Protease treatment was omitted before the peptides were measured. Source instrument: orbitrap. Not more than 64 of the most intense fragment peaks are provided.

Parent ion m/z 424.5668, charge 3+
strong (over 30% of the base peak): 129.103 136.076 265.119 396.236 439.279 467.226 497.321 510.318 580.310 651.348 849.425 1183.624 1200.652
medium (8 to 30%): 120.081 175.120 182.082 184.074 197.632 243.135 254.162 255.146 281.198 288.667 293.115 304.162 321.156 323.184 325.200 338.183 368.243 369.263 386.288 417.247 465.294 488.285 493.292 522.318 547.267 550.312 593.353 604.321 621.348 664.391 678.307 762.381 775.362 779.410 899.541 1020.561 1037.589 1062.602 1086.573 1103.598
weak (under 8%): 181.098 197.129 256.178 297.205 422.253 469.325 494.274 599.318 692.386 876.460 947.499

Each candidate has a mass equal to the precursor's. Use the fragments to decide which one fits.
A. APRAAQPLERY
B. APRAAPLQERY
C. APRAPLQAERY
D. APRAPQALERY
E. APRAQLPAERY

Answer: D, APRAPQALERY. Count of matched b and y ions: 11 for A, 9 for B, 11 for C, 15 for D and 9 for E.

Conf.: 99%
Peak assignments: immonium Y 136.08; y5 651.35; y10-NH3 1183.62; y10 1200.65; y4 580.31; b4 396.24; y3 467.23; y6-NH3 762.38; b6 621.35; internal PRAPQ 550.31; internal LE 243.14; a6 593.35; a5 465.29; b6-NH3 604.32; y9-NH3 1086.57; y2 338.18; b5 493.29; y9 1103.60; a7 664.39; y2-NH3 321.16; b3 325.20; internal PR 254.16; a4 368.24; y6 779.41; y1 182.08; b7 692.39; internal PRAP 422.25; y7 876.46; y8 947.50; a3 297.21